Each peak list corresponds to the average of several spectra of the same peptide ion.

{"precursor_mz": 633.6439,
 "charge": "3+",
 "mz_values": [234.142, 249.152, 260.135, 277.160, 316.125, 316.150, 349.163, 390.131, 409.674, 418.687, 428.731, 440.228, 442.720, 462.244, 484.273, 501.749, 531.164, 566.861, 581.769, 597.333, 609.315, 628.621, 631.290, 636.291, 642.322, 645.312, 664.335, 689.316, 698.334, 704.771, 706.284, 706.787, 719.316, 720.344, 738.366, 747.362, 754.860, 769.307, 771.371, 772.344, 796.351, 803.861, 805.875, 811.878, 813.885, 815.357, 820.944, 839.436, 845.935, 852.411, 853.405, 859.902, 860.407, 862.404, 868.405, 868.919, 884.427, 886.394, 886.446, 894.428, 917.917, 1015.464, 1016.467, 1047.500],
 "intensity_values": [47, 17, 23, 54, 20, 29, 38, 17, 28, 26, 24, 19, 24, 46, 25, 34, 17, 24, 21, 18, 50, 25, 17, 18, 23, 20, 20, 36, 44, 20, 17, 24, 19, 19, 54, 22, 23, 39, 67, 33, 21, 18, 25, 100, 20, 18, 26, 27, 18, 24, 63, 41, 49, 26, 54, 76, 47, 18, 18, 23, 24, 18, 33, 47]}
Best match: YLDLHELYNEFIN(+0.98)SK
Probability correct: 99%
PTMs: deamidation on N13 | Theoretical neutral mass: 1897.9098 Da | Explained intensity: 50% | Stretches of unproven order: D3-H5, S14-K15
Fragment matches:
234.142 y2
349.163 y3
462.244 y4
609.315 y5
738.366 y6
852.411 y7
1015.464 y8
811.878 y13++
868.405 y14++
277.160 b2
642.322 b5
771.371 b6
884.427 b7
442.720 b7++
1047.500 b8
719.316 b11++
720.344 y6-H2O
689.316 y11-NH3++
859.902 y14-NH3++
249.152 a2
316.150 IN(+0.98)S internal
860.407 y14-NH3++ isotope
868.919 y14++ isotope

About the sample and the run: Species of origin: Zea mays. The spectra were recorded with CID fragmentation.